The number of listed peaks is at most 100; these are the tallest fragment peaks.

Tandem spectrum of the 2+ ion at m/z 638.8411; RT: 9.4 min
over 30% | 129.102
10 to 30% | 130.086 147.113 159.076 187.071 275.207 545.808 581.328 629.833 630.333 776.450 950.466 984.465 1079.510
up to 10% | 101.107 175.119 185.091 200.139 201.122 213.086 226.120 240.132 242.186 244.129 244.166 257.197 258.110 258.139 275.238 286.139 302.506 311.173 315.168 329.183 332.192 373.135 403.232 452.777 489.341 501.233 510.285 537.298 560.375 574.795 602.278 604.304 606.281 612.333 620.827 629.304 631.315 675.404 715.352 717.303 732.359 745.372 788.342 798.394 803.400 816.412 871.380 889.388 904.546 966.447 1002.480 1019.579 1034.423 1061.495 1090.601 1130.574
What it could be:
#1 DAADKTDATIKK: 0.99
Mods: none
Chemical formula: C53H93N15O21
Monoisotopic mass: 1275.6670 Da
Bond coverage: 11 of 11
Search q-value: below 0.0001
Order not shown by the fragments: none
Peak labels: y1-H2O 129.10 | b2 187.07 | precursor-NH3(2+) 630.33 | y1 147.11 | precursor-H2O(2+) 629.83 | y2 275.21 | y7 776.45 | y11(2+) 581.33 | y10(2+) 545.81 | b10-H2O 984.47 | y1-NH3 130.09 | a2 159.08 | y8 904.55 | y9 1019.58 | b10 1002.48 | b3 258.11 | y5 560.38 | y9(2+) 510.29 | b4 373.14 | y8(2+) 452.78 | b9 889.39 | DK internal 244.13 | b7 717.30 | b11 1130.57 | b8 788.34 | y6 675.40 | b9-H2O 871.38 | y10 1090.60 | IK internal 242.19 | b6 602.28 | y2-H2O 257.20 | ADK internal 315.17 | y10-NH3(2+) 537.30 | b5 501.23 | imm. K 101.11 | y4 489.34

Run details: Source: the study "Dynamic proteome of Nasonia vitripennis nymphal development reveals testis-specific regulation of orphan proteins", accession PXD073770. Source species: Nasonia vitripennis. The digestion used trypsin. Which instrument? Q Exactive HF.